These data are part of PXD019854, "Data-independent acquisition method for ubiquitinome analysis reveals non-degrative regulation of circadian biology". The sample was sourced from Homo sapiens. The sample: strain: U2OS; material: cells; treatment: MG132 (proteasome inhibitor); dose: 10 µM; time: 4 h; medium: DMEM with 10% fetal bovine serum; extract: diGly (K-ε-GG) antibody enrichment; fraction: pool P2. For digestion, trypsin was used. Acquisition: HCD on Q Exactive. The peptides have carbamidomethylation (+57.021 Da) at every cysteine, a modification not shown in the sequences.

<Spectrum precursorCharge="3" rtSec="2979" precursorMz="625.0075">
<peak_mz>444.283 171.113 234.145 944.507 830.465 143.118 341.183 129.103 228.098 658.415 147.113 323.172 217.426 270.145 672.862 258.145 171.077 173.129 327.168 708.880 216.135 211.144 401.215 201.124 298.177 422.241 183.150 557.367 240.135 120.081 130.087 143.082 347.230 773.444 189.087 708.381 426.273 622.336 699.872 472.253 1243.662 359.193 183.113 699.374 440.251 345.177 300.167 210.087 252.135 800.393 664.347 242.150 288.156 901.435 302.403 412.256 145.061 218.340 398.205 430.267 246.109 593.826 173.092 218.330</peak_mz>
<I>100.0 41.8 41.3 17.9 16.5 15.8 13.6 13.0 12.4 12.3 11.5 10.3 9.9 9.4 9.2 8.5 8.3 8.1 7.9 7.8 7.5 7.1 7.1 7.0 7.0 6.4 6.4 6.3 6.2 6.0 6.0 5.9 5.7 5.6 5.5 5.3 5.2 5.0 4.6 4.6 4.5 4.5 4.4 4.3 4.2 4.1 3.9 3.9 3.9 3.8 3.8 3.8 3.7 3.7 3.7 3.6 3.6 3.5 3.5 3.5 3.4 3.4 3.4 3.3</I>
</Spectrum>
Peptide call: LGSTVATGK(gg)NGDTLPLSK (prob. 99%)
Modified residues: a diglycine remnant of ubiquitin on K9 | Molecular formula: C79H137N23O29 | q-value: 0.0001 | Protein: U3 small nucleolar RNA-associated protein 4 homolog (UTP4, Q969X6) | Protein positions: 360-377 | Precursor neutral mass: 1872.001 Da | Order not fixed by the main ion series: L1-G2
Fragment ions: 444.283 y4, 171.113 b2, 234.145 y2, 944.507 y9, 830.465 y8, 143.118 a2, 341.183 b4-H2O, 129.103 y1-H2O, 228.098 internal-GST-H2O, 658.415 y6, 147.113 y1, 270.145 internal-STV-H2O, 672.862 y12++, 258.145 b3, 171.077 internal-ST-H2O, 173.129 internal-TV-CO, 708.880 y13++ M+1, 216.135 y2-H2O, 211.144 internal-LP, 401.215 internal-TGK(gg), 201.124 internal-TV, 298.177 internal-PLS, 183.150 internal-LP-CO, 557.367 y5, 240.135 b3-H2O, 130.087 y1-NH3, 347.230 y3, 773.444 y7, 189.087 internal-ST, 708.381 y13++, 426.273 y4-H2O, 622.336 y11++, 699.872 y13-NH3++, 472.253 internal-ATGK(gg), 1243.662 y11, 359.193 b4, 183.113 internal-TV-H2O, 699.374 y13-H2O++, 440.251 b5-H2O, 345.177 internal-GSTV, 300.167 internal-GK(gg), 664.347 y12-NH3++, 288.156 internal-STV, 145.061 internal-GS, 246.109 internal-GST, 593.826 y10++, 173.092 internal-AT